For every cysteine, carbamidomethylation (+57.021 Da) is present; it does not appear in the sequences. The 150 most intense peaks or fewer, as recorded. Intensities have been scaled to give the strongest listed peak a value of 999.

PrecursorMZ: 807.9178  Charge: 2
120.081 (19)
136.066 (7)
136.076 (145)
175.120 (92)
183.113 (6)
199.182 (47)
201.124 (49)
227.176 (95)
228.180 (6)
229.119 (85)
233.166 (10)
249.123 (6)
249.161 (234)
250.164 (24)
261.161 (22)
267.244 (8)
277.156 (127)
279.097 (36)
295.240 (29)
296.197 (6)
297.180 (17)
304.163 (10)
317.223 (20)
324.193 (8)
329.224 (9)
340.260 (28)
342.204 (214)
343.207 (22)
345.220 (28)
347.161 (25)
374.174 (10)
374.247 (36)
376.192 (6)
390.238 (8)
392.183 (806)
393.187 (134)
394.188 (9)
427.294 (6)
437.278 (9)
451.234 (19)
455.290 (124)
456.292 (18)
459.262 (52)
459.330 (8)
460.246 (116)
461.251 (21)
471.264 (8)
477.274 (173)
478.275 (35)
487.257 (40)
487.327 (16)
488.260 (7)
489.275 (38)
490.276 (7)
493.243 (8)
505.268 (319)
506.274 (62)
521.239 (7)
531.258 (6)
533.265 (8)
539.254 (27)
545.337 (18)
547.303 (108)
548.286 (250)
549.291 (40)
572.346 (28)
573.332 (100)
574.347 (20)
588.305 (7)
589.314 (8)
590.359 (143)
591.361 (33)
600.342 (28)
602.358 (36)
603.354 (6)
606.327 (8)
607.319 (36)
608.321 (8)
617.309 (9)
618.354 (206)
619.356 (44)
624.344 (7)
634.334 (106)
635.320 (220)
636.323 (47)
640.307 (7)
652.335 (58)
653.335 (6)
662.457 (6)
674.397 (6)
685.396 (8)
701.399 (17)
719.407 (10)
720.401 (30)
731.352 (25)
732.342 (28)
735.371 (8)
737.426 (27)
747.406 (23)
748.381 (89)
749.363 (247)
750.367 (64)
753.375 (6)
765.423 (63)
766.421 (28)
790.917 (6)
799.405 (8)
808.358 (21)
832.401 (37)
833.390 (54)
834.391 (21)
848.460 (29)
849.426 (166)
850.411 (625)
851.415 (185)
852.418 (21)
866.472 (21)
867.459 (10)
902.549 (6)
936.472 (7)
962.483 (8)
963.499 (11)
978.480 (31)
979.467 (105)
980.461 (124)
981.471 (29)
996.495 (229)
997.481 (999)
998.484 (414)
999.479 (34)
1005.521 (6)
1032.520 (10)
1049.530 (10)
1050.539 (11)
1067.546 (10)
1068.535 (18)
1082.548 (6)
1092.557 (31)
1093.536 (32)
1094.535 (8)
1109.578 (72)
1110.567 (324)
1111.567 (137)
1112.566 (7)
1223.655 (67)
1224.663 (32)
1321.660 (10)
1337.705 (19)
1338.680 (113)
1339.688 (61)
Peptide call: LYDLLFTNSPFQ[Deamidated]R
Conf.: probable, 90%
Close rivals: LYDLLFTN[Deamidated]SPFQR (outside chance, 10%)
The site of the modification is ambiguous.
PTMs: deamidation on Q12; Elemental formula: C76H111N17O22; Calculated mass: 1613.8090 Da; Cleavages seen: 11 of 12; From protein: Protein Aster-B (GRAMD1B, Q3KR37); Protein's organism: Homo sapiens; Observed mass: 1613.821 Da; Residues whose order the peaks leave open: L1-Y2
Marked peaks (top candidate): 120.081 is immonium F, 136.076 is immonium Y, 175.120 is y1, 199.182 is internal-LL-28, 201.124 is internal-DL-28, 227.176 is internal-LL, 228.180 is internal-LL M+1, 229.119 is internal-DL, 233.166 is internal-LF-28, 249.123 is internal-FT, 249.161 is a2, 250.164 is a2 M+1, 261.161 is internal-LF, 277.156 is b2, 279.097 is internal-YD, 304.163 is y2, 342.204 is internal-DLL, 343.207 is internal-DLL M+1, 374.174 is b3-18, 374.247 is internal-LLF, 392.183 is b3, 393.187 is b3 M+1, 394.188 is b3 M+2, 451.234 is y3, 477.274 is a4, 478.275 is a4 M+1, 487.257 is b4-18, 488.260 is b4-18 M+1, 489.275 is internal-DLLF, 490.276 is internal-DLLF M+1, 505.268 is b4, 506.274 is b4 M+1, 531.258 is y4-17, 548.286 is y4, 549.291 is y4 M+1, 590.359 is a5, 591.361 is a5 M+1, 600.342 is b5-18, 617.309 is y5-18, 618.354 is b5, 619.356 is b5 M+1, 635.320 is y5, 636.323 is y5 M+1, 731.352 is y6-18, 732.342 is y6-17, 737.426 is a6, 747.406 is b6-18, 749.363 is y6, 750.367 is y6 M+1, 765.423 is b6, 766.421 is b6 M+1, 799.405 is parent-17^2, 832.401 is y7-18, 833.390 is y7-17, 834.391 is y7-17 M+1, 848.460 is b7-18, 850.411 is y7, 851.415 is y7 M+1, 852.418 is y7 M+2, 866.472 is b7, 979.467 is y8-18, 980.461 is y8-17, 981.471 is y8-17 M+1, 997.481 is y8, 998.484 is y8 M+1, 999.479 is y8 M+2, 1049.530 is b9-18, 1050.539 is b9-18 M+1, 1067.546 is b9, 1092.557 is y9-18, 1093.536 is y9-17, 1094.535 is y9-17 M+1, 1110.567 is y9, 1111.567 is y9 M+1, 1112.566 is y9 M+2, 1223.655 is y10, 1224.663 is y10 M+1, 1321.660 is y11-17, 1338.680 is y11, 1339.688 is y11 M+1

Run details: The sample material stems from Homo sapiens. Cleaved with trypsin. The spectra were recorded with HCD fragmentation.